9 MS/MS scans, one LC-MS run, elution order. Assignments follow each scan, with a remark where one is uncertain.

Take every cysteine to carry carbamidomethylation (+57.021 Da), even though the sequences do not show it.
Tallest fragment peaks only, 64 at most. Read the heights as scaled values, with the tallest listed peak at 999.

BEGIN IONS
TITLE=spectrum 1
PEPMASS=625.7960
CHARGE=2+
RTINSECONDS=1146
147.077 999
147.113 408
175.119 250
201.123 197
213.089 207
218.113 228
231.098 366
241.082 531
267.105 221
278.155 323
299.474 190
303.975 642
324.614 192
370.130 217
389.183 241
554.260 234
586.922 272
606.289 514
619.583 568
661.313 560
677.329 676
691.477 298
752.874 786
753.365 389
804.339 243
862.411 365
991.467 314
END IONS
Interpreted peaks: -
Best match: not identified

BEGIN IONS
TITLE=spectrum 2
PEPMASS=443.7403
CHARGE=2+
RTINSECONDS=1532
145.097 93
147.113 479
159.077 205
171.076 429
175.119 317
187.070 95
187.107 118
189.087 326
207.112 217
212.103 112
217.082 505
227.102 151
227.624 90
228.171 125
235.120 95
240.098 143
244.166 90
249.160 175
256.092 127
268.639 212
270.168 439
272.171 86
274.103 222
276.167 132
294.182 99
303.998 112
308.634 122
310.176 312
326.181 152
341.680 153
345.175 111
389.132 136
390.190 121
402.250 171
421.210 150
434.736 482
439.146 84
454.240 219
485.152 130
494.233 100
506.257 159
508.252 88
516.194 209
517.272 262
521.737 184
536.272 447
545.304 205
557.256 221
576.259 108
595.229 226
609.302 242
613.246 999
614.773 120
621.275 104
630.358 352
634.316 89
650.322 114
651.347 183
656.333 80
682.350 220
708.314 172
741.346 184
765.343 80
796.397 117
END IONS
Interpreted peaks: prec-H2O 2+ at 434.736, y5 at 630.358, y1 at 175.119, y4 at 517.272, y3 at 402.250, b2-NH3 at 240.098
Best match: QQLDNIR, 75% / another sequence or form, 25%

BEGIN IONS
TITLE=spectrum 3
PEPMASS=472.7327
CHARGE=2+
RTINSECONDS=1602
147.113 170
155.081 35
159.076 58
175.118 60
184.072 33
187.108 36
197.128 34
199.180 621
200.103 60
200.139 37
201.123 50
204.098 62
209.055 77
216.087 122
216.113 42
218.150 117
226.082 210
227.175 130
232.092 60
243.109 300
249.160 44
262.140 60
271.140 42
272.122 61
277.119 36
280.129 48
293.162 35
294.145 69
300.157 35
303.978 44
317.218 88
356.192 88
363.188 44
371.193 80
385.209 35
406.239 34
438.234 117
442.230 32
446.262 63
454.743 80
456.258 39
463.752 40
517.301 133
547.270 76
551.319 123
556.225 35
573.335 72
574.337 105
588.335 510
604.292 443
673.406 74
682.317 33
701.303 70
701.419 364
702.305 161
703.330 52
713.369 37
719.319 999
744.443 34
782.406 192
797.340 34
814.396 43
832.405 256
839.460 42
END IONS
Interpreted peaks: -
Best match: not identified
A peptide near this m/z would explain some peaks: NQIAAEVAK [z=2] - y1 at 147.113, y2 at 218.150, b2 at 243.109, y3 at 317.218, b3 at 356.192, y4 at 446.262, y5 at 517.301, y6 at 588.335, y7 at 701.419

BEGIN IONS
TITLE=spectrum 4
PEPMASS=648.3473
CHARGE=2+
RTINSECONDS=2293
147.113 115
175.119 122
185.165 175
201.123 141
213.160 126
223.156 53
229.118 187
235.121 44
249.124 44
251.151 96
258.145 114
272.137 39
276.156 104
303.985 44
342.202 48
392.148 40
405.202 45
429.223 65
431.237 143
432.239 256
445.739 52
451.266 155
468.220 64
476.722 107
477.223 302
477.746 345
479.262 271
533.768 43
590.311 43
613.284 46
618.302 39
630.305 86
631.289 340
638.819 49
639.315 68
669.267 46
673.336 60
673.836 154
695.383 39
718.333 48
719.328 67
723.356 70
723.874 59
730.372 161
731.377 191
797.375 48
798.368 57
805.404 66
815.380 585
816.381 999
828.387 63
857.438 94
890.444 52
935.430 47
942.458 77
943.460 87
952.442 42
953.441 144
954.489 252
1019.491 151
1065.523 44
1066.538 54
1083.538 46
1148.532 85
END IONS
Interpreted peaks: -
Best match: no reliable match

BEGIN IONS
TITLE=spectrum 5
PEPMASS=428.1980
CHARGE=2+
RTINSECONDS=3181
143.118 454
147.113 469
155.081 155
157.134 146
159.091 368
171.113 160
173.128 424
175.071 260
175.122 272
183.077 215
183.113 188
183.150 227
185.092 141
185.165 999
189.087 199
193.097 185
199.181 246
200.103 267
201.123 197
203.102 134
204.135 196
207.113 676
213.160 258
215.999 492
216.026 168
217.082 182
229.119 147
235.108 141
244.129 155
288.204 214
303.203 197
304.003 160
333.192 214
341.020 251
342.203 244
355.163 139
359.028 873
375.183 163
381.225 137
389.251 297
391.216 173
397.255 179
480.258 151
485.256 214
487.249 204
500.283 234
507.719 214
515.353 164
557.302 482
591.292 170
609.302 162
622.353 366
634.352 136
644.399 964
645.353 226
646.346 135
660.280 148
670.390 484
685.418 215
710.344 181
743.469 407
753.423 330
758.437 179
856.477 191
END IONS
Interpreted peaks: -
Best match: unassigned
A peptide near this m/z would explain some peaks: IVEVLVGK [z=2] - y1 at 147.113, y2 at 204.135, b2 at 213.160, y3 at 303.203, b3 at 342.203, y5 at 515.353, y6 at 644.399, y7 at 743.469

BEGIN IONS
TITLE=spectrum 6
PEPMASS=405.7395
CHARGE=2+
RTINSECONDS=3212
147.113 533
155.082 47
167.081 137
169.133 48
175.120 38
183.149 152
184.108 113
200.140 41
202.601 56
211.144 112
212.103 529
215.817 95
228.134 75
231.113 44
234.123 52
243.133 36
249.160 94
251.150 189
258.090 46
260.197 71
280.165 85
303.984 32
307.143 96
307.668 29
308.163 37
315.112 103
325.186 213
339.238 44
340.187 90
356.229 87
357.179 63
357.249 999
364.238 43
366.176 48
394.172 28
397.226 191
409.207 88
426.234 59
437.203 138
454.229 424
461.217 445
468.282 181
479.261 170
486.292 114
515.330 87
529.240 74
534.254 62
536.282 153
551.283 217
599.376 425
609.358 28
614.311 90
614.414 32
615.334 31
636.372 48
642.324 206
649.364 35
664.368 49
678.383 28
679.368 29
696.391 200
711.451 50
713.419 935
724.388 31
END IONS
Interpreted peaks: -
Best match: unknown

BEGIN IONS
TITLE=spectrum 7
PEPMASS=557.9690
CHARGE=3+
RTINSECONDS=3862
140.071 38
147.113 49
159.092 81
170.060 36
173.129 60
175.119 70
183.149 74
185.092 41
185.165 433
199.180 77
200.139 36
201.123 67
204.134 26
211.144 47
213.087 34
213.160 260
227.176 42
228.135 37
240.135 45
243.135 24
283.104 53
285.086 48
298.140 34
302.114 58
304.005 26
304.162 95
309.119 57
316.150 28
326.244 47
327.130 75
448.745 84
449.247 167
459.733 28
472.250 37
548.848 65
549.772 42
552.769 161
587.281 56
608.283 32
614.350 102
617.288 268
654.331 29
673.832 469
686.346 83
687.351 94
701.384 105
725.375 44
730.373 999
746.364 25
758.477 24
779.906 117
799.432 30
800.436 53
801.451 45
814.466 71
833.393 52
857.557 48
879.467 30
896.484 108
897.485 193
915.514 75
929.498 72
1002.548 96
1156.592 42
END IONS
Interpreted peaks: y12 2+ at 730.373, y11 2+ at 673.832, a2 at 185.165, y10 2+ at 617.288, b2 at 213.160, y9 2+ at 552.769, y13 2+ at 779.906, y2 at 304.162, internal-IL-CO at 199.180, y1 at 175.119, b3 at 326.244, internal-IL at 227.176, y10-H2O 2+ at 608.283, y7 2+ at 459.733, internal-LE at 243.135
Best match: LVILEGELERSEER, 80% / LVIIEGDLERTEER, 10%
Another sequence also explains some of the peaks.
Probable second peptide in the scan: ETNLDSLPLVDTHSK [z=3] - y1 at 147.113, y4 at 472.250, y5 at 587.281, y6 at 686.346, y7 at 799.432, y8 at 896.484

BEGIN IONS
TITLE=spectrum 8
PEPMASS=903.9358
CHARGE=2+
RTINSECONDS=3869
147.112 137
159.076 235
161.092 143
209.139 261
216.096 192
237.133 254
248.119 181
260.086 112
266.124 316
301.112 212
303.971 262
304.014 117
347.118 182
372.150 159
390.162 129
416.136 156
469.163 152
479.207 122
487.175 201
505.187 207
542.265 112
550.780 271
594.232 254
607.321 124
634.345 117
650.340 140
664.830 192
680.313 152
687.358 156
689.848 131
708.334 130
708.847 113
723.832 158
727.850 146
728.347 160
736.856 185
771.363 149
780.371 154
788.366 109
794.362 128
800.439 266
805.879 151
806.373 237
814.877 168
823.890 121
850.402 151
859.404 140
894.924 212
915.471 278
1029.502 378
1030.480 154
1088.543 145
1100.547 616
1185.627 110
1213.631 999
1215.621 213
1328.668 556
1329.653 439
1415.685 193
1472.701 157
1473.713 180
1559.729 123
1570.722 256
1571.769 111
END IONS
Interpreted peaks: -
Best match: no confident match

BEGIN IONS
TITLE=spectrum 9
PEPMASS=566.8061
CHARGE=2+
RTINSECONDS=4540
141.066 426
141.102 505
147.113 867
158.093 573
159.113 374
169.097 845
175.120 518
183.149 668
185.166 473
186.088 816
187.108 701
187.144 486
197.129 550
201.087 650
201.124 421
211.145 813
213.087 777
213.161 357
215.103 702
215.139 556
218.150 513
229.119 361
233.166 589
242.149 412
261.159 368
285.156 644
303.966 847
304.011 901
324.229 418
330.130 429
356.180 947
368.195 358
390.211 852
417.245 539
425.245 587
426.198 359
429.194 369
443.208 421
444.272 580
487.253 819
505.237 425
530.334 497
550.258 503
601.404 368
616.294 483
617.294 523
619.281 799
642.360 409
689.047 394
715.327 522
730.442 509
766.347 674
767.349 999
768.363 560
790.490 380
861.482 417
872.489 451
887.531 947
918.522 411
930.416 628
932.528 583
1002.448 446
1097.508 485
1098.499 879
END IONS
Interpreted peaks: -
Best match: not identified

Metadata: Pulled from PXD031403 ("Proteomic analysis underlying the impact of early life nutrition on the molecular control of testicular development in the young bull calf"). The sample material stems from Bos taurus. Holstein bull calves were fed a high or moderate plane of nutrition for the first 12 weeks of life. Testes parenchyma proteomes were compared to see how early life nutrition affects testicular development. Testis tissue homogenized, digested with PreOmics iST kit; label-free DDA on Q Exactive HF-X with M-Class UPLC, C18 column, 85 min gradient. Experimental condition: material: testes parenchyma. Protein cleavage by trypsin. Tandem mass spectra were obtained by HCD.